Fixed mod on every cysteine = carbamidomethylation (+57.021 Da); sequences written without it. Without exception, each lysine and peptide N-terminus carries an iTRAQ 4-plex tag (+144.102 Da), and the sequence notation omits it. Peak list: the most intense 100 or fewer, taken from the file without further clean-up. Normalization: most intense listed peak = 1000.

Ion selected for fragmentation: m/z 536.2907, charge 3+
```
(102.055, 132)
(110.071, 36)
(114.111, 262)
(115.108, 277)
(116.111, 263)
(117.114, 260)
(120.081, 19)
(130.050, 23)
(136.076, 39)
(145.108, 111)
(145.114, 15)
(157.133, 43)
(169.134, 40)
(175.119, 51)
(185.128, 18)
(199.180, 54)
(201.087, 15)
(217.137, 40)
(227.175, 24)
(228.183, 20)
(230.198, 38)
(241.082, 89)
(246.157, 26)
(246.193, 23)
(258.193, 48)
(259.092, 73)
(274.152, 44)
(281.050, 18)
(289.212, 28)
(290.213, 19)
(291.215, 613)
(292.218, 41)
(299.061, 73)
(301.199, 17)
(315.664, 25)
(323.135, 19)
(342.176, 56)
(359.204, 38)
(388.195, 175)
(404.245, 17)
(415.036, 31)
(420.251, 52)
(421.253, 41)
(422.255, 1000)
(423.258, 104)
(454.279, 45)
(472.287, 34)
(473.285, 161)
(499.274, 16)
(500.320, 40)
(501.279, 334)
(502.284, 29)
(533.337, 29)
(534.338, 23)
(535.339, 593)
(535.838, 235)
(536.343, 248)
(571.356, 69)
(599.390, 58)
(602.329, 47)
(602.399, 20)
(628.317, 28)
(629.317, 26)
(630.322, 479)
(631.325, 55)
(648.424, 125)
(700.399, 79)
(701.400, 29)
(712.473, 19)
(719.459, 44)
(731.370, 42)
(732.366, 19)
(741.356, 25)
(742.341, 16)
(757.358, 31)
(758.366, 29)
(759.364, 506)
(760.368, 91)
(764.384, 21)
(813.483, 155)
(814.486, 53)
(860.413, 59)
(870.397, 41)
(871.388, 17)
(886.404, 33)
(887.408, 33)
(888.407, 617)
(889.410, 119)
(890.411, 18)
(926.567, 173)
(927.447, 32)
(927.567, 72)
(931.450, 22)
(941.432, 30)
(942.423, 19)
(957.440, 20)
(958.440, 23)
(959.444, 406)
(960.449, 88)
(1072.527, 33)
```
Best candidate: ENLEEEAIIMK (secure)
PTMs: only the fixed ones
Precursor mass error: -1.5 ppm
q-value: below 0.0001
Protein: NADH dehydrogenase [ubiquinone] 1 alpha subcomplex subunit 13 (Ndufa13, Q9ERS2)
Protein's organism: Mus musculus
Neutral mass: 1605.850 Da
Order taken from the database: none
Fragment matches: y1 at 291.22 | y2 at 422.26 | y4 at 648.42 | y5 at 719.46 | b1 at 274.15 | b2 at 388.20 | b3 at 501.28 | b4 at 630.32 | b5 at 759.36 | b6 at 888.41 | b7 at 959.44 | b8 at 1072.53 | y2-18 at 404.25 | b5-18 at 741.36 | b5-17 at 742.34 | b6-18 at 870.40 | b6-17 at 871.39 | b7-18 at 941.43 | b7-17 at 942.42 | a1 at 246.16 | a3 at 473.29 | a4 at 602.33 | a5 at 731.37 | a6 at 860.41 | a7 at 931.45 | internal AI-28 at 157.13 | internal AI at 185.13 | internal II-28 at 199.18 | internal EA at 201.09 | internal II at 227.18 | internal EE-18 at 241.08 | internal EE at 259.09 | imm E at 102.06 | cleaved tag at 145.11 | reporter at 114.11 | reporter at 115.11 | reporter at 116.11 | reporter at 117.11 | y1 isotope at 292.22 | y2 isotope at 423.26 | b3 isotope at 502.28 | b4 isotope at 631.33 | b5 isotope at 760.37 | b6 isotope at 889.41 | b6 2nd isotope at 890.41 | b7 isotope at 960.45

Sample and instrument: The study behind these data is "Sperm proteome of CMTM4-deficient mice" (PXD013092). The sample comes from Mus musculus. Experimental condition: material: sperm; itraq mix: Cmtm4 knockout and wild type. enzyme=trypsin. What were the spectra measured on? Q Exactive.